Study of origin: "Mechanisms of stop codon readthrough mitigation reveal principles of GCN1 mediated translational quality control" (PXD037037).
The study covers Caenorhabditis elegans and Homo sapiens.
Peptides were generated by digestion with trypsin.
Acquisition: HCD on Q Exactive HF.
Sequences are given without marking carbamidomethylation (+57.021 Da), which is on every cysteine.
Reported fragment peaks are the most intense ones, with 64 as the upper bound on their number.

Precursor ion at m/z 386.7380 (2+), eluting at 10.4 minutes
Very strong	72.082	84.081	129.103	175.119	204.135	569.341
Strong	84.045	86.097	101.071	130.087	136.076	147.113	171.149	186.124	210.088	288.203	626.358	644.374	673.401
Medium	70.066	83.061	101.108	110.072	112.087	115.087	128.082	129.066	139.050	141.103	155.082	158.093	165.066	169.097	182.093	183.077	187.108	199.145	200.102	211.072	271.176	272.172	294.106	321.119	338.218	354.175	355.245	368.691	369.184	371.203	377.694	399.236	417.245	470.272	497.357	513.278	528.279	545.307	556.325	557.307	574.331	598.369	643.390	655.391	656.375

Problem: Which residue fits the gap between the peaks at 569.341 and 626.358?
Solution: The spacing of 57.017 matches glycine (G), whose residue mass is 57.021.

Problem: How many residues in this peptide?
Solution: 7 residues long.

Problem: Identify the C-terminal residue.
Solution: Lysine, K.

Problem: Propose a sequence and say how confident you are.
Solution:
  VVRVDGK, almost certain, 99%

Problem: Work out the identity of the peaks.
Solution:
| m/z | ion |
|---|---|
| 72.08 | Imm-V |
| 84.08 | Imm-K-NH3 |
| 101.11 | Imm-K |
| 112.09 | Imm-R-NH3 |
| 129.10 | y1-H2O |
| 130.09 | y1-NH3 |
| 147.11 | y1 |
| 171.15 | a2 |
| 186.12 | y2-H2O |
| 187.11 | y2-NH3 |
| 199.15 | b2 |
| 204.14 | y2 |
| 338.22 | b3-NH3 |
| 355.25 | b3 |
| 371.20 | internal RVD |
| 470.27 | internal VRVD |
| 556.33 | y5-H2O |
| 557.31 | y5-NH3 |
| 569.34 | b5 |
| 574.33 | y5 |
| 598.37 | a6 |
| 626.36 | b6 |
| 655.39 | y6-H2O |
| 656.38 | y6-NH3 |
| 673.40 | y6 |